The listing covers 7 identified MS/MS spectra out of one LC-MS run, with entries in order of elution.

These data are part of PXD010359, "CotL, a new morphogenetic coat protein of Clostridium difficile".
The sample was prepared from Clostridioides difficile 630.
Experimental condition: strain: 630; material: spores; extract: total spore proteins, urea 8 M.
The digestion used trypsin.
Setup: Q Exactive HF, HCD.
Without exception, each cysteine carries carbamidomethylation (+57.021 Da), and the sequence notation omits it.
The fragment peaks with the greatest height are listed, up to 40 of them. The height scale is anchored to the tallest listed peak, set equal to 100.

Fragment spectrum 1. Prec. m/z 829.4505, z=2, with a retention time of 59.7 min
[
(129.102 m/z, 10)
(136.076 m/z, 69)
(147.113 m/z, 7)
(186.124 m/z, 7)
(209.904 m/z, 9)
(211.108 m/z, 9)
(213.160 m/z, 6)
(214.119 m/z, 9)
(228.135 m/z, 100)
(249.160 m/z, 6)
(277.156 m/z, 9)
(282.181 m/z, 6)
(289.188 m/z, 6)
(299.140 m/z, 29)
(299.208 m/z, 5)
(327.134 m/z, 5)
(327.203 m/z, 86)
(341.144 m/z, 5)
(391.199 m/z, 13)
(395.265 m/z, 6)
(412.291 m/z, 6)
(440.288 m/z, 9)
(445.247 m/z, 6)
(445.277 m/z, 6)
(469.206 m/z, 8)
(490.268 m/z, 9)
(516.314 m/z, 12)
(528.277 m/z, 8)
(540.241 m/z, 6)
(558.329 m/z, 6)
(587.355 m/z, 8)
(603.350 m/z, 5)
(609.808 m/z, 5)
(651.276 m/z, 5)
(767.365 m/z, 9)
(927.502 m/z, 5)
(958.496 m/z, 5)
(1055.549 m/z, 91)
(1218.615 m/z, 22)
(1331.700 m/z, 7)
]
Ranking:
* LNVLYPENQAAGVAAK - 99%
Modifications: none
Chemical formula: C74H120N20O23
Calculated monoisotopic mass: 1656.8835 Da
Mass error: +1.8 ppm
Backbone bonds with an ion: 10 of 15
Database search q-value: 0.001
Specificity: one end was not made by the enzyme
Order not shown by the fragments: L1-N2, E7-Q9, G12-V13
Fragment matches:
[
(129.102 m/z, 10) y1-H2O
(136.076 m/z, 69) Y immonium
(147.113 m/z, 7) y1
(186.124 m/z, 7) internal NV-CO
(209.904 m/z, 9) ?
(211.108 m/z, 9) b2-NH3
(213.160 m/z, 6) internal VL
(214.119 m/z, 9) internal NV
(228.135 m/z, 100) b2
(249.160 m/z, 6) internal LY-CO
(277.156 m/z, 9) internal LY
(282.181 m/z, 6) ?
(289.188 m/z, 6) y3
(299.140 m/z, 29) ?
(299.208 m/z, 5) a3
(327.134 m/z, 5) ?
(327.203 m/z, 86) b3
(341.144 m/z, 5) internal PEN
(391.199 m/z, 13) ?
(395.265 m/z, 6) ?
(412.291 m/z, 6) a4
(440.288 m/z, 9) b4
(445.247 m/z, 6) ?
(445.277 m/z, 6) y5
(469.206 m/z, 8) internal PENQ
(490.268 m/z, 9) internal NVLY
(516.314 m/z, 12) y6
(528.277 m/z, 8) y11^2
(540.241 m/z, 6) internal PENQA
(558.329 m/z, 6) ?
(587.355 m/z, 8) y7
(603.350 m/z, 5) b5
(609.808 m/z, 5) y12^2
(651.276 m/z, 5) ?
(767.365 m/z, 9) ?
(927.502 m/z, 5) ?
(958.496 m/z, 5) y10
(1055.549 m/z, 91) y11
(1218.615 m/z, 22) y12
(1331.700 m/z, 7) y13
]

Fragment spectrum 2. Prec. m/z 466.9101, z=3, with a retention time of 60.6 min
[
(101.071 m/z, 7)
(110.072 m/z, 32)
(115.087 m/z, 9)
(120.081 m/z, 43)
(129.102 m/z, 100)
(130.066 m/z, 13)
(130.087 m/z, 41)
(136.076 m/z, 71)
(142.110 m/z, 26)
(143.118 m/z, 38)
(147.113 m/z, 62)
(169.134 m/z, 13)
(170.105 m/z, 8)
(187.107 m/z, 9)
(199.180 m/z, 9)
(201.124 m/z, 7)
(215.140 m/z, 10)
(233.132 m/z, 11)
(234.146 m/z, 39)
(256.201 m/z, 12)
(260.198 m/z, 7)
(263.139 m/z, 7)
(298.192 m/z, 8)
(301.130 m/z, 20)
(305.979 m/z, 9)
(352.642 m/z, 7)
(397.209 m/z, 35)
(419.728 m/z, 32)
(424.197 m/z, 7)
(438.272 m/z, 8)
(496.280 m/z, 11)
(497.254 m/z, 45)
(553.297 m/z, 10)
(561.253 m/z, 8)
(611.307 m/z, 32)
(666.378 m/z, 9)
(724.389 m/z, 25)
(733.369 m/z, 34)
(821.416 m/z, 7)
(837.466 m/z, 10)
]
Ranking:
* M(ox)IYHLLDVYSK via the M+1 peak - 99%
Modifications: oxidation on M1
Chemical formula: C65H100N14O18S
Calculated monoisotopic mass: 1396.7061 Da
Backbone bonds with an ion: 8 of 10
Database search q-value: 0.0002
Protein match: Acetyltransferase (CD630_06370, Q189H7)
Position in protein: 80-90
Order not shown by the fragments: M1-Y3
Fragment matches:
[
(101.071 m/z, 7) ?
(110.072 m/z, 32) H immonium
(115.087 m/z, 9) ?
(120.081 m/z, 43) ?
(129.102 m/z, 100) y1-H2O
(130.066 m/z, 13) ?
(130.087 m/z, 41) y1-NH3
(136.076 m/z, 71) Y immonium
(142.110 m/z, 26) ?
(143.118 m/z, 38) ?
(147.113 m/z, 62) y1
(169.134 m/z, 13) ?
(170.105 m/z, 8) ?
(187.107 m/z, 9) ?
(199.180 m/z, 9) ?
(201.124 m/z, 7) ?
(215.140 m/z, 10) ?
(233.132 m/z, 11) a2
(234.146 m/z, 39) y2
(256.201 m/z, 12) ?
(260.198 m/z, 7) ?
(263.139 m/z, 7) internal VY
(298.192 m/z, 8) ?
(301.130 m/z, 20) internal YH
(305.979 m/z, 9) ?
(352.642 m/z, 7) ?
(397.209 m/z, 35) y3
(419.728 m/z, 32) ?
(424.197 m/z, 7) b3
(438.272 m/z, 8) ?
(496.280 m/z, 11) y4
(497.254 m/z, 45) b4-CH4SO
(553.297 m/z, 10) ?
(561.253 m/z, 8) b4
(611.307 m/z, 32) y5
(666.378 m/z, 9) ?
(724.389 m/z, 25) y6
(733.369 m/z, 34) ?
(821.416 m/z, 7) ?
(837.466 m/z, 10) y7
]

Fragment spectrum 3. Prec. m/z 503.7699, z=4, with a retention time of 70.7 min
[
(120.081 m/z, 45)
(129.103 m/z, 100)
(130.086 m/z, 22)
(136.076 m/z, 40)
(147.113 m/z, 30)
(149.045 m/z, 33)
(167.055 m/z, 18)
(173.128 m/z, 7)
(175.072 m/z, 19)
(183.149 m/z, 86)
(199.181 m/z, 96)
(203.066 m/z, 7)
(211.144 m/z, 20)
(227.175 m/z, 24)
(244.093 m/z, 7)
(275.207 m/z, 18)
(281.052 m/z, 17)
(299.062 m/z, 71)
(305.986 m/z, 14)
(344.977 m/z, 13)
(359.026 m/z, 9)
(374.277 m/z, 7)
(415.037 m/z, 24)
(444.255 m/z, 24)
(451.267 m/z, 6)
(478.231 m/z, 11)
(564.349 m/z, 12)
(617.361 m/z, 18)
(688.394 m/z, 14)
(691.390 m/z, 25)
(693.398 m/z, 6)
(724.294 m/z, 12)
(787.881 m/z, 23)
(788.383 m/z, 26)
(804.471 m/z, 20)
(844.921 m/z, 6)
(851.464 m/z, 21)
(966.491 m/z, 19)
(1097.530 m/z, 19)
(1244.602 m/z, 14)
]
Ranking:
* ILPISDKFMDYANEVKK via the M+1 peak - 99%
Modifications: none
Chemical formula: C92H147N21O27S
Calculated monoisotopic mass: 2010.0496 Da
Backbone bonds with an ion: 11 of 16
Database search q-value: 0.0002
Protein match: Threonine--tRNA ligase (thrS, Q189B8)
Position in protein: 542-558
Order not shown by the fragments: P3-I4, S5-K7, N13-E14
Fragment matches:
[
(120.081 m/z, 45) F immonium
(129.103 m/z, 100) y1-H2O
(130.086 m/z, 22) y1-NH3
(136.076 m/z, 40) Y immonium
(147.113 m/z, 30) y1
(149.045 m/z, 33) ?
(167.055 m/z, 18) ?
(173.128 m/z, 7) ?
(175.072 m/z, 19) internal SD-CO
(183.149 m/z, 86) internal LP-CO
(199.181 m/z, 96) a2
(203.066 m/z, 7) internal SD
(211.144 m/z, 20) internal LP
(227.175 m/z, 24) b2
(244.093 m/z, 7) internal NE
(275.207 m/z, 18) y2
(281.052 m/z, 17) ?
(299.062 m/z, 71) ?
(305.986 m/z, 14) ?
(344.977 m/z, 13) ?
(359.026 m/z, 9) ?
(374.277 m/z, 7) y3
(415.037 m/z, 24) ?
(444.255 m/z, 24) ?
(451.267 m/z, 6) ?
(478.231 m/z, 11) internal SDKF
(564.349 m/z, 12) ?
(617.361 m/z, 18) y5
(688.394 m/z, 14) y6
(691.390 m/z, 25) ?
(693.398 m/z, 6) ?
(724.294 m/z, 12) ?
(787.881 m/z, 23) y13^2
(788.383 m/z, 26) y13^2 M+1
(804.471 m/z, 20) ?
(844.921 m/z, 6) ?
(851.464 m/z, 21) y7
(966.491 m/z, 19) y8
(1097.530 m/z, 19) y9
(1244.602 m/z, 14) y10
]

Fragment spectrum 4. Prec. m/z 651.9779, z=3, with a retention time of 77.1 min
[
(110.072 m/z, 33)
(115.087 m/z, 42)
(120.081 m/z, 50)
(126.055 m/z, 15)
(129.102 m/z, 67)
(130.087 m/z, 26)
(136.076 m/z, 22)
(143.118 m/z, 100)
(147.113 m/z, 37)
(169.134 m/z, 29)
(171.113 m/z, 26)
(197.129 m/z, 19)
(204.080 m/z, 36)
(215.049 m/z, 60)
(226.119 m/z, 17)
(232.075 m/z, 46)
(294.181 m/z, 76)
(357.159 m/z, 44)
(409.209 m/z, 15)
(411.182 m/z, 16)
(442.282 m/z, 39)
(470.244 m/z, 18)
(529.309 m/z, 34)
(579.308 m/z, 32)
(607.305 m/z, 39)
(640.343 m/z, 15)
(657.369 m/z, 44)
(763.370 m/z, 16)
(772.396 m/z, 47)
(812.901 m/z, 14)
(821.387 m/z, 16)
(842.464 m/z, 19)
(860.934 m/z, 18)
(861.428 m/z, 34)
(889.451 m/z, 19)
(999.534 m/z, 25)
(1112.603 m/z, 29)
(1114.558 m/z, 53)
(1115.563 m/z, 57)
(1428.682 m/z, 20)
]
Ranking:
* ACPVCLHPQGYFLDFK via the M+2 peak - 90%
Modifications: only the fixed ones
Chemical formula: C90H130N22O23S2
Calculated monoisotopic mass: 1950.9121 Da
Backbone bonds with an ion: 6 of 15
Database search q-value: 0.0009
Protein match: Rubrerythrin (rbr1, Q183T4)
Position in protein: 175-190
Order not shown by the fragments: A1-C2, P3-H7, P8-Q9, G10-L13
Fragment matches:
[
(110.072 m/z, 33) H immonium
(115.087 m/z, 42) ?
(120.081 m/z, 50) F immonium
(126.055 m/z, 15) ?
(129.102 m/z, 67) y1-H2O
(130.087 m/z, 26) y1-NH3
(136.076 m/z, 22) Y immonium
(143.118 m/z, 100) ?
(147.113 m/z, 37) y1
(169.134 m/z, 29) ?
(171.113 m/z, 26) ?
(197.129 m/z, 19) ?
(204.080 m/z, 36) a2
(215.049 m/z, 60) ?
(226.119 m/z, 17) ?
(232.075 m/z, 46) b2
(294.181 m/z, 76) y2
(357.159 m/z, 44) internal CPV
(409.209 m/z, 15) y3
(411.182 m/z, 16) internal CLH
(442.282 m/z, 39) ?
(470.244 m/z, 18) internal PVCL
(529.309 m/z, 34) ?
(579.308 m/z, 32) ?
(607.305 m/z, 39) internal PVCLH
(640.343 m/z, 15) ?
(657.369 m/z, 44) ?
(763.370 m/z, 16) ?
(772.396 m/z, 47) ?
(812.901 m/z, 14) ?
(821.387 m/z, 16) ?
(842.464 m/z, 19) ?
(860.934 m/z, 18) y14^2
(861.428 m/z, 34) y14^2 M+1
(889.451 m/z, 19) y7
(999.534 m/z, 25) ?
(1112.603 m/z, 29) ?
(1114.558 m/z, 53) y9
(1115.563 m/z, 57) y9 M+1
(1428.682 m/z, 20) ?
]

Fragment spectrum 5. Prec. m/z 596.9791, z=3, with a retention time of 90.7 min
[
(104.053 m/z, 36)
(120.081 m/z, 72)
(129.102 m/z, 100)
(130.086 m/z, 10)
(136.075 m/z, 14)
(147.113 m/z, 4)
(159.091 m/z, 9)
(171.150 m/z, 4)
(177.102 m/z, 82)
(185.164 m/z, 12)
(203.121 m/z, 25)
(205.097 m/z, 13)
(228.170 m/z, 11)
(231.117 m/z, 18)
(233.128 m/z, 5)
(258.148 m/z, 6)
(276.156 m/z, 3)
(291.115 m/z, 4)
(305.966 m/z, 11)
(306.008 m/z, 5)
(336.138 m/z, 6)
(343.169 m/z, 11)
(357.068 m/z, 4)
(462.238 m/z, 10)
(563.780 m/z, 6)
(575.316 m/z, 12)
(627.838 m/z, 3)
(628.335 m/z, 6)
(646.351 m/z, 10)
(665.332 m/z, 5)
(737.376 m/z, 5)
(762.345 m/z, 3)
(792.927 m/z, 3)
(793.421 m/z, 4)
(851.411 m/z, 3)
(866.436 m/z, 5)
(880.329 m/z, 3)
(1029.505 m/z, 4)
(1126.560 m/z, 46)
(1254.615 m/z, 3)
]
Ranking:
* GFMVVKPYGYALWEK via the M+1 peak - 99%
Modifications: none
Chemical formula: C88H126N18O20S
Calculated monoisotopic mass: 1786.9116 Da
Backbone bonds with an ion: 11 of 14
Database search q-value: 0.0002
Protein match: Proline--tRNA ligase 2 (proS2, Q18CD7)
Position in protein: 40-54
Order not shown by the fragments: G1-F2, G9-Y10
Fragment matches:
[
(104.053 m/z, 36) M immonium
(120.081 m/z, 72) F immonium
(129.102 m/z, 100) y1-H2O
(130.086 m/z, 10) y1-NH3
(136.075 m/z, 14) Y immonium
(147.113 m/z, 4) y1
(159.091 m/z, 9) W immonium
(171.150 m/z, 4) ?
(177.102 m/z, 82) a2
(185.164 m/z, 12) ?
(203.121 m/z, 25) internal MV-CO
(205.097 m/z, 13) b2
(228.170 m/z, 11) internal VK
(231.117 m/z, 18) internal MV
(233.128 m/z, 5) ?
(258.148 m/z, 6) y2-H2O
(276.156 m/z, 3) y2
(291.115 m/z, 4) ?
(305.966 m/z, 11) ?
(306.008 m/z, 5) ?
(336.138 m/z, 6) b3
(343.169 m/z, 11) ?
(357.068 m/z, 4) ?
(462.238 m/z, 10) y3
(563.780 m/z, 6) y9^2
(575.316 m/z, 12) y4
(627.838 m/z, 3) y10^2
(628.335 m/z, 6) y5-H2O
(646.351 m/z, 10) y5
(665.332 m/z, 5) internal PYGYAL
(737.376 m/z, 5) ?
(762.345 m/z, 3) ?
(792.927 m/z, 3) ?
(793.421 m/z, 4) ?
(851.411 m/z, 3) ?
(866.436 m/z, 5) y7
(880.329 m/z, 3) ?
(1029.505 m/z, 4) y8
(1126.560 m/z, 46) y9
(1254.615 m/z, 3) ?
]

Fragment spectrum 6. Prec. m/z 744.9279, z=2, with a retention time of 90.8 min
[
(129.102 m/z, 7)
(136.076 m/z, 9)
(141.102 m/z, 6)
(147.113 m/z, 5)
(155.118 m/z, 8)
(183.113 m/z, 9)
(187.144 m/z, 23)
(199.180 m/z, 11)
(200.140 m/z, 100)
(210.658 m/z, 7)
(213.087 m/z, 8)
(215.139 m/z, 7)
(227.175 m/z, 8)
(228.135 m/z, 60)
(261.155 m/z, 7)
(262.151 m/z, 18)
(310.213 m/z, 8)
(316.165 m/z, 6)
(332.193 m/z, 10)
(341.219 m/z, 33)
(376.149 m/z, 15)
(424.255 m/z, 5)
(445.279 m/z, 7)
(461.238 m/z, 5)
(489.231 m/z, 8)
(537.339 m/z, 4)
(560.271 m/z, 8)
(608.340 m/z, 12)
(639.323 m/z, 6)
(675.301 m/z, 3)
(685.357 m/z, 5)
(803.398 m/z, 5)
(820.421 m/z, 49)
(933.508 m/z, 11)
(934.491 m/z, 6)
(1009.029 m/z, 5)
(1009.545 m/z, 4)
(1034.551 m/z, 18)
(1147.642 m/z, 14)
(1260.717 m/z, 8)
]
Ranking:
* NIILTLPDYLANK via the M+1 peak - 99%
Modifications: none
Chemical formula: C69H114N16O20
Calculated monoisotopic mass: 1486.8395 Da
Backbone bonds with an ion: 10 of 12
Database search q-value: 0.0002
Protein match: Cyclomaltodextrinase (Maltogenic alpha-amylase) (Cyclomaltodextrin dextrin-hydrolase (Decyclizing)) (CD630_21900, Q185X6)
Position in protein: 587-599
Order not shown by the fragments: N1-I2, P7-D8
Fragment matches:
[
(129.102 m/z, 7) y1-H2O
(136.076 m/z, 9) Y immonium
(141.102 m/z, 6) ?
(147.113 m/z, 5) y1
(155.118 m/z, 8) ?
(183.113 m/z, 9) ?
(187.144 m/z, 23) internal LT-CO
(199.180 m/z, 11) internal II-CO
(200.140 m/z, 100) a2
(210.658 m/z, 7) ?
(213.087 m/z, 8) internal PD
(215.139 m/z, 7) internal LT
(227.175 m/z, 8) internal II
(228.135 m/z, 60) b2
(261.155 m/z, 7) y2
(262.151 m/z, 18) ?
(310.213 m/z, 8) ?
(316.165 m/z, 6) ?
(332.193 m/z, 10) y3
(341.219 m/z, 33) b3
(376.149 m/z, 15) internal PDY
(424.255 m/z, 5) ?
(445.279 m/z, 7) y4
(461.238 m/z, 5) ?
(489.231 m/z, 8) internal LPDY
(537.339 m/z, 4) b5-H2O
(560.271 m/z, 8) internal PDYLA
(608.340 m/z, 12) y5
(639.323 m/z, 6) ?
(675.301 m/z, 3) ?
(685.357 m/z, 5) ?
(803.398 m/z, 5) y7-NH3
(820.421 m/z, 49) y7
(933.508 m/z, 11) y8
(934.491 m/z, 6) ?
(1009.029 m/z, 5) ?
(1009.545 m/z, 4) ?
(1034.551 m/z, 18) y9
(1147.642 m/z, 14) y10
(1260.717 m/z, 8) y11
]

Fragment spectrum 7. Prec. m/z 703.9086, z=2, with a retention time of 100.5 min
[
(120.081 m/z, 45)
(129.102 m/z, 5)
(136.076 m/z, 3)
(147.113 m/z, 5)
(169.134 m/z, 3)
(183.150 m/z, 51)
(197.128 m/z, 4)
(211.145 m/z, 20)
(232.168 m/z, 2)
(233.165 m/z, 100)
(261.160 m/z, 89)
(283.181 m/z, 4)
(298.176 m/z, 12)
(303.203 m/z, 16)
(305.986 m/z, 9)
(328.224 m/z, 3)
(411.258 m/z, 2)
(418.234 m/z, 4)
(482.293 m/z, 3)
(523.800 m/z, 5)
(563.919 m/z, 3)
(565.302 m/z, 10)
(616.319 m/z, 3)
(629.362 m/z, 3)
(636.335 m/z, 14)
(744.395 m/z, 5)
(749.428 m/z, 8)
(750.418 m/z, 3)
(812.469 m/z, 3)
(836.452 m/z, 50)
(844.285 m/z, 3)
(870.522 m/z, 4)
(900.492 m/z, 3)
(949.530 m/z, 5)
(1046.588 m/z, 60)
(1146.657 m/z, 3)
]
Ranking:
* FLVPISLAFDGVK via the M+1 peak - 99%
Modifications: none
Chemical formula: C69H108N14O17
Calculated monoisotopic mass: 1404.8017 Da
Backbone bonds with an ion: 10 of 12
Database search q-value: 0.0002
Protein match: 3-phosphoshikimate 1-carboxyvinyltransferase (aroA, Q187E3)
Position in protein: 106-118
Order not shown by the fragments: F1-L2, G11-V12
Fragment matches:
[
(120.081 m/z, 45) F immonium
(129.102 m/z, 5) y1-H2O
(136.076 m/z, 3) ?
(147.113 m/z, 5) y1
(169.134 m/z, 3) internal VP-CO
(183.150 m/z, 51) internal PI-CO
(197.128 m/z, 4) internal VP
(211.145 m/z, 20) internal PI
(232.168 m/z, 2) ?
(233.165 m/z, 100) a2
(261.160 m/z, 89) b2
(283.181 m/z, 4) ?
(298.176 m/z, 12) internal PIS
(303.203 m/z, 16) y3
(305.986 m/z, 9) ?
(328.224 m/z, 3) ?
(411.258 m/z, 2) internal PISL
(418.234 m/z, 4) y4
(482.293 m/z, 3) ?
(523.800 m/z, 5) y10^2
(563.919 m/z, 3) ?
(565.302 m/z, 10) y5
(616.319 m/z, 3) ?
(629.362 m/z, 3) internal PISLAF
(636.335 m/z, 14) y6
(744.395 m/z, 5) ?
(749.428 m/z, 8) y7
(750.418 m/z, 3) ?
(812.469 m/z, 3) ?
(836.452 m/z, 50) y8
(844.285 m/z, 3) ?
(870.522 m/z, 4) ?
(900.492 m/z, 3) ?
(949.530 m/z, 5) y9
(1046.588 m/z, 60) y10
(1146.657 m/z, 3) ?
]